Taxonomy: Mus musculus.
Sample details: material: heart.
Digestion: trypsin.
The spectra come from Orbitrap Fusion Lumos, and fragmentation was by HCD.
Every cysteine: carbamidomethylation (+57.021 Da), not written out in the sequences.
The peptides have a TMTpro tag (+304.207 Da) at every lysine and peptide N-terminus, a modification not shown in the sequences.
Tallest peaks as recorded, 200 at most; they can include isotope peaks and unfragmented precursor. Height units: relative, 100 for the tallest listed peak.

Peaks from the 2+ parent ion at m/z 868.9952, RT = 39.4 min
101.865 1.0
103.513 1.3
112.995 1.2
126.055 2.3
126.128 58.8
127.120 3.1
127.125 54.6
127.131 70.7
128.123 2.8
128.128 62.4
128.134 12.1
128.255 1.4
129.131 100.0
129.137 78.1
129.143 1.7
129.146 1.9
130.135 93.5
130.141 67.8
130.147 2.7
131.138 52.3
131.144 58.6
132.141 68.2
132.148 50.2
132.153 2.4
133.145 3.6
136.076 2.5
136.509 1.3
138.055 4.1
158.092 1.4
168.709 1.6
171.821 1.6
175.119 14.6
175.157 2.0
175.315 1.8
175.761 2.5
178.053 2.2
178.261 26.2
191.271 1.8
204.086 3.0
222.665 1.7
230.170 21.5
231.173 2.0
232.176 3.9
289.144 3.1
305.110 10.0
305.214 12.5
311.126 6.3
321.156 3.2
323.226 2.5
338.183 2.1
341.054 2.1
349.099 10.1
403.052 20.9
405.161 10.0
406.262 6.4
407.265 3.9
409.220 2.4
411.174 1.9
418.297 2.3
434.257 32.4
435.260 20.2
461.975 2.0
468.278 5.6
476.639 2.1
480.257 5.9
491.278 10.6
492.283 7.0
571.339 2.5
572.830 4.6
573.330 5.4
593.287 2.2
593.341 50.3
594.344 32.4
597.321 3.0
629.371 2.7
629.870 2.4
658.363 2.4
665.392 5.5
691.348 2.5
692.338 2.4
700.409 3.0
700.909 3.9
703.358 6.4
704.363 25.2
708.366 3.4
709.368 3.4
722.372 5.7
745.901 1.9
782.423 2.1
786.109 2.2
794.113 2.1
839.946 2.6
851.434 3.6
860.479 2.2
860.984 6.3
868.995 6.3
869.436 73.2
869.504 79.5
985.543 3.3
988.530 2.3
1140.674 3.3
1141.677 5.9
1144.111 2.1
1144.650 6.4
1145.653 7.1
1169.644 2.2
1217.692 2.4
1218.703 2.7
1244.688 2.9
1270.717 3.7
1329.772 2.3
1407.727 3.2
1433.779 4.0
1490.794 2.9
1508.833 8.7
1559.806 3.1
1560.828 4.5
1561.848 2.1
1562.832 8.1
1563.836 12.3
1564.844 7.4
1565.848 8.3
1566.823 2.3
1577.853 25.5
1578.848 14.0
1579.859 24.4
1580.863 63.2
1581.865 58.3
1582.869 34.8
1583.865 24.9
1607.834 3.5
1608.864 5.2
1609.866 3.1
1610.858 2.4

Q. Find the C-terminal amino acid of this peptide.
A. The residue is arginine (R).

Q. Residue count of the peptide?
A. 9 residues.

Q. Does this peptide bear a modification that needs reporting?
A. Modifications to report: none.

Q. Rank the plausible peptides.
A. YEKDIAAYR
Match confidence: 0.99

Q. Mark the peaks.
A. tag reporter at 126.13 | tag reporter at 127.12 | tag reporter at 127.13 | tag reporter at 127.13 | tag reporter at 128.12 | tag reporter at 128.13 | tag reporter at 128.13 | tag reporter at 129.13 | tag reporter at 129.14 | tag reporter at 129.14 | tag reporter at 129.15 | tag reporter at 130.14 | tag reporter at 130.14 | tag reporter at 130.15 | tag reporter at 131.14 | tag reporter at 131.14 | tag reporter at 132.14 | tag reporter at 132.15 | tag reporter at 132.15 | tag reporter at 133.15 | Y immonium at 136.08 | y1-NH3 at 158.09 | y1 at 175.12 | whole tag at 305.21 | y2-NH3 at 321.16 | y2 at 338.18 | y3 at 409.22 | b1 at 468.28 | y4 at 480.26 | b4++ at 572.83 | b4++ isotope at 573.33 | y5 at 593.34 | y5 isotope at 594.34 | b2 at 597.32 | b5++ at 629.37 | b5++ isotope at 629.87 | y6-NH3 at 691.35 | b7++ at 700.41 | b7++ isotope at 700.91 | y6 at 708.37 | parent-NH3++ at 860.48 | parent++ at 869.00 | y7 at 1140.67 | b4 at 1144.65 | b4 isotope at 1145.65